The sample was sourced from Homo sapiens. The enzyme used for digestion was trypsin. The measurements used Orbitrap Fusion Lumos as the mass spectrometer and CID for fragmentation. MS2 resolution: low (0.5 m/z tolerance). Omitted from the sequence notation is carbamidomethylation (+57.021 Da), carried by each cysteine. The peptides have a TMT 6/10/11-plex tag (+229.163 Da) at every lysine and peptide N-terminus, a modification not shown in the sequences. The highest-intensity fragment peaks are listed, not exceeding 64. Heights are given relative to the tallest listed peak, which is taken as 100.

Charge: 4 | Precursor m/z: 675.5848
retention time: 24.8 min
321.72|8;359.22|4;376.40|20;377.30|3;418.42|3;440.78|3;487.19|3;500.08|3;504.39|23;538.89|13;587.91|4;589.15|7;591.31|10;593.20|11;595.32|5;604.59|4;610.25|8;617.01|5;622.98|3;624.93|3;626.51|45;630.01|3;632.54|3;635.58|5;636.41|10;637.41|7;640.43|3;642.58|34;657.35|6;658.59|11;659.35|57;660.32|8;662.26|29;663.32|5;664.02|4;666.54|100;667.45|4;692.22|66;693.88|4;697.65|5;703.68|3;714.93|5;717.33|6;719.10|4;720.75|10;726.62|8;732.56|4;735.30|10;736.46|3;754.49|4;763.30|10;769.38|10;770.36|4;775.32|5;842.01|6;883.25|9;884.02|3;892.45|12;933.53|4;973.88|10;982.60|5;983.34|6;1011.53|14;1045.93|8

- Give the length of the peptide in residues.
  19 residues long.

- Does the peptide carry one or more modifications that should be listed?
  Affirmative: phosphorylation on S1 and phosphorylation on S6.

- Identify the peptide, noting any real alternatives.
  S(ph)PVGKS(ph)PPSTGSTYGSSQK (confident)

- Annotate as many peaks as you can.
  y1 at 376.40 | y1+i at 377.30 | y2 or b5^2 at 504.39 | b6-H3PO4^2 at 538.89 | y3 at 591.31 | b3 at 593.20 | y10^2 at 622.98 | y11^2 at 666.54 | y12^2 at 714.93 | y5-H2O at 717.33 | y5 at 735.30 | y5+i at 736.46 | y13^2 at 763.30 | b13-H2O^2 at 892.45 | b14-H2O^2 at 973.88 | b15^2 at 1011.53

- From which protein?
  Thyroid hormone receptor-associated protein 3 (THRAP3, Q9Y2W1), residues 315 to 333.